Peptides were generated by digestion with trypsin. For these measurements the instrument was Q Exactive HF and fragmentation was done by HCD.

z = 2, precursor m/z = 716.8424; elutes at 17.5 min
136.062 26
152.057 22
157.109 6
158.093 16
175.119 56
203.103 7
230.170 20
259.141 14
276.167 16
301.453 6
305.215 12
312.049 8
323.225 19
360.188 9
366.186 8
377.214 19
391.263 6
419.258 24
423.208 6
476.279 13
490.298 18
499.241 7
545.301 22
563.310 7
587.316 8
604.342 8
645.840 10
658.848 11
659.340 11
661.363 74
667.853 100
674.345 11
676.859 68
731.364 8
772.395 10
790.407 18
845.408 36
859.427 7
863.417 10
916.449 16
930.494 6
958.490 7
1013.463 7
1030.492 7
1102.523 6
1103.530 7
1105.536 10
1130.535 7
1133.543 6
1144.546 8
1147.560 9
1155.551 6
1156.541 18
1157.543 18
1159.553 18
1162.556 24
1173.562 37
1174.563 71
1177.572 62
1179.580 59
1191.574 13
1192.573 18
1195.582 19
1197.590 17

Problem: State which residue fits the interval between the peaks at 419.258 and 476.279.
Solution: The gap comes to 57.021. The residue that fits is glycine (G), residue mass 57.021.

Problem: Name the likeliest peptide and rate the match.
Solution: (tmtpro)-NGS(ph)EGNITTR
Estimated confidence: high, 99%

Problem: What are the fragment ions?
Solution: y1-H2O at 157.109; y1-NH3 at 158.093; y1 at 175.119; TT internal at 203.103; y2-NH3 at 259.141; y2 at 276.167; tag ion at 305.215; y3-NH3 at 360.188; y3 at 377.214; a1 at 391.263; b1 at 419.258; b2 at 476.279; y4 at 490.298; b3-H3PO4 at 545.301; y5-NH3 at 587.316; y5 at 604.342; y6 at 661.363; p-H3PO4^2 at 667.853; b4-H3PO4 at 674.345; b5-H3PO4 at 731.364; y7-H2O at 772.395; y7 at 790.407; b6-H3PO4 at 845.408; y8-H3PO4 at 859.427; y9-H3PO4 at 916.449; b7-H3PO4 at 958.490

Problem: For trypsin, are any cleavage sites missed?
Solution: None were missed.

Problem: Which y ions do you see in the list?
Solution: y1, y2, y3, y4, y5, y6 and y7.